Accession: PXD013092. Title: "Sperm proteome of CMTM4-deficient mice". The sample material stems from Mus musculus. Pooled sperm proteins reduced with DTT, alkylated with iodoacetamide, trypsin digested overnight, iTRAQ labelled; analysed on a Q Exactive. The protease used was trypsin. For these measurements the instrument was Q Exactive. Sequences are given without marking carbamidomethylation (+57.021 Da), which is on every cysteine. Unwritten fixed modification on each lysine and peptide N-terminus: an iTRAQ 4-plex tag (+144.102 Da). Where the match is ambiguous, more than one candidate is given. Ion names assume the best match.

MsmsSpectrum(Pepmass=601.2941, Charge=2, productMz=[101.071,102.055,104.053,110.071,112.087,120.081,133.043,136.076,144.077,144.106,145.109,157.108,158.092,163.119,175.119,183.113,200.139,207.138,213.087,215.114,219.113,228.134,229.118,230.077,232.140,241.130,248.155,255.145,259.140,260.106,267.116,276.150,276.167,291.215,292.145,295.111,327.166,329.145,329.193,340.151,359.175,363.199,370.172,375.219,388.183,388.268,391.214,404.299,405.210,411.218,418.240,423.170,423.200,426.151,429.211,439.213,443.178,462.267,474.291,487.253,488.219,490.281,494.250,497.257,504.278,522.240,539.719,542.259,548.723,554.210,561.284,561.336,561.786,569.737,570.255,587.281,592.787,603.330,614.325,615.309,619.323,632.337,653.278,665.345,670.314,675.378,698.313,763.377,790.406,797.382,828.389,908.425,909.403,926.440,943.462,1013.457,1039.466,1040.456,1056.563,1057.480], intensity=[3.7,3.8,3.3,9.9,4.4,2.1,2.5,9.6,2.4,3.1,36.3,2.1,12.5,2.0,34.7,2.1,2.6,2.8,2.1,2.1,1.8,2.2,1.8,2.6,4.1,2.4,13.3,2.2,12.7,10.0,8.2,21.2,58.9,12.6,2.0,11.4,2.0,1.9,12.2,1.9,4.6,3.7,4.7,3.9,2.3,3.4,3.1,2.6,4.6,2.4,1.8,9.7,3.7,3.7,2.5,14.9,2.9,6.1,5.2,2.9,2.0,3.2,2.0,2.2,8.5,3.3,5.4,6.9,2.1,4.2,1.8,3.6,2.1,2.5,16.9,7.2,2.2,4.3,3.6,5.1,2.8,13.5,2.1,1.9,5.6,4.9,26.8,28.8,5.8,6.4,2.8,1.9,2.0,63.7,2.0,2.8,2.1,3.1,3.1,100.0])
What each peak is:
| m/z | ion |
|---|---|
| 175.119 | y1 +R |
| 276.167 | y2 +T |
| 405.210 | y3 +E |
| 504.278 | y4 +V |
| 632.337 | y5 +Q |
| 763.377 | y6 +M |
| 276.150 | b1 +M |
| 439.213 | b2 +Y |
| 570.255 | b3 +M |
| 698.313 | b4 +Q |
| 797.382 | b5 +V |
| 157.108 | y1-H2O |
| 158.092 | y1-NH3 |
| 259.140 | y2-NH3 |
| 388.183 | y3-NH3 |
| 487.253 | y4-NH3 |
| 614.325 | y5-H2O |
| 615.309 | y5-NH3 |
| 909.403 | b6-NH3 |
| 248.155 | a1 |
| 411.218 | a2 |
| 542.259 | a3 |
| 670.314 | a4 |
| 592.787 | parent-NH3++ |
| 200.139 | int. QV-CO |
| 228.134 | int. QV |
| 229.118 | int. VE |
| 260.106 | int. MQ |
| 267.116 | int. YM-CO |
| 295.111 | int. YM |
| 359.175 | int. MQV |
| 423.170 | int. YMQ |
| 488.219 | int. MQVE |
| 522.240 | int. YMQV |
| 101.071 | Q immonium |
| 102.055 | E immonium |
| 104.053 | M immonium |
| 112.087 | R-NH3 immonium |
| 136.076 | Y immonium |
| 145.109 | intact tag |
Peptide candidates:
1. MYMQVETR (near certain, 99%)
PTMs: only the fixed ones | Chemical formula: C48[13C]3H84N13[15N]O15S2 | Explained intensity: 54% | Backbone bonds with an ion: 7 of 7 | Protein: Cytochrome b-245 chaperone 1 (Cybc1, Q3TYS2) | Residues: 1-8 | Neutral mass: 1200.574 Da